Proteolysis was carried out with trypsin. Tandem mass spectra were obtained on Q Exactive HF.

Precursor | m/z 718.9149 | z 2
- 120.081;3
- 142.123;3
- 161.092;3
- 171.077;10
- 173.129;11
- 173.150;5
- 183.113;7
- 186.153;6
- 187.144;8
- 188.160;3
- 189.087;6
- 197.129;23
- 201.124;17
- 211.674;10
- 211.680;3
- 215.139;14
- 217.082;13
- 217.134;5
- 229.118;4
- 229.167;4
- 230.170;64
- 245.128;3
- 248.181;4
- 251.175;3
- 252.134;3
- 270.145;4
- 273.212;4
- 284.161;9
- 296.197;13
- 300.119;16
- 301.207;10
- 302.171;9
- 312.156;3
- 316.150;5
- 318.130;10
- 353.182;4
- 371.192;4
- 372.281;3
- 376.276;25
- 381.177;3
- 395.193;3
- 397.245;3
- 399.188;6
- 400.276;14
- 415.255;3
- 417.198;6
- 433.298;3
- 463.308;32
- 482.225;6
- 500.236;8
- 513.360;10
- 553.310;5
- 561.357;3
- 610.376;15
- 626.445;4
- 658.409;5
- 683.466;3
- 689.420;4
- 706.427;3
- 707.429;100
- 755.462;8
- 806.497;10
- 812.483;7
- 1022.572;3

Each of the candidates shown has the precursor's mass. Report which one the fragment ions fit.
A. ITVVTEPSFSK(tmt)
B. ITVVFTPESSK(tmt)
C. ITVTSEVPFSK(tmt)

C (ITVTSEVPFSK(tmt)). The b and y ion matches total 4 for A, 3 for B and 8 for C.

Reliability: 99%
Annotated peaks: y1 376.28 | y2 463.31 | y3 610.38 | y4 707.43 | y5 806.50 | y7 1022.57 | b2 215.14 | b4 415.26 | y4-H2O 689.42 | y8-H2O^2 553.31 | b2-H2O 197.13 | b3-H2O 296.20 | b4-H2O 397.25 | a2 187.14 | internal-TS-CO 161.09 | internal-TS-H2O 171.08 | internal-TV-CO 173.13 | internal-TV-H2O 183.11 | internal-TS 189.09 | internal-TV 201.12 | internal-SE 217.08 | internal-PF-CO 217.13 | internal-EV 229.12 | internal-PF 245.13 | internal-TVT-H2O 284.16 | internal-TSE-H2O 300.12 | internal-TVT 302.17 | internal-SEV 316.15 | internal-TSE 318.13 | internal-VTSE 417.20 | Imm-F 120.08 | whole tag 230.17